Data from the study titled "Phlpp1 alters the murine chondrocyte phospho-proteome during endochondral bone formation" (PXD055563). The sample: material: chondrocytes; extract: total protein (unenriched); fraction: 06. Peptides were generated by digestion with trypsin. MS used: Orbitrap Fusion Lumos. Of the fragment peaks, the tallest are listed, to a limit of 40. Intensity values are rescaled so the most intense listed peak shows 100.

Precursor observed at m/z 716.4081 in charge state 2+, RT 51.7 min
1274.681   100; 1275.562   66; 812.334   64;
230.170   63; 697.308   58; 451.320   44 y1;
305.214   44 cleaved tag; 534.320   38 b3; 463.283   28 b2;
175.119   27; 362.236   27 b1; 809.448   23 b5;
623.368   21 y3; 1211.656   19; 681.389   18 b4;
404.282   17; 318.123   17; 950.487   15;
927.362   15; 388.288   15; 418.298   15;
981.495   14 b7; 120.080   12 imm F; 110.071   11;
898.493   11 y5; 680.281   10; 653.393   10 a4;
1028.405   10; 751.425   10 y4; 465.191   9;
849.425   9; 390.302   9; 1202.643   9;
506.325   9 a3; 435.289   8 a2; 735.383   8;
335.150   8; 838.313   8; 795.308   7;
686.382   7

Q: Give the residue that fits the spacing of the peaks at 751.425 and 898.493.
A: Gap of 147.068 observed, consistent with residue mass 147.068 for phenylalanine (F).

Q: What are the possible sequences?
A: [TMTpro]-GTAFQGDK[TMTpro]
Conf.: confident
Could also be: none found

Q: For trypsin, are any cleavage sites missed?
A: None were missed.

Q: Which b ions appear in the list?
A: b1, b2, b3, b4, b5 and b7.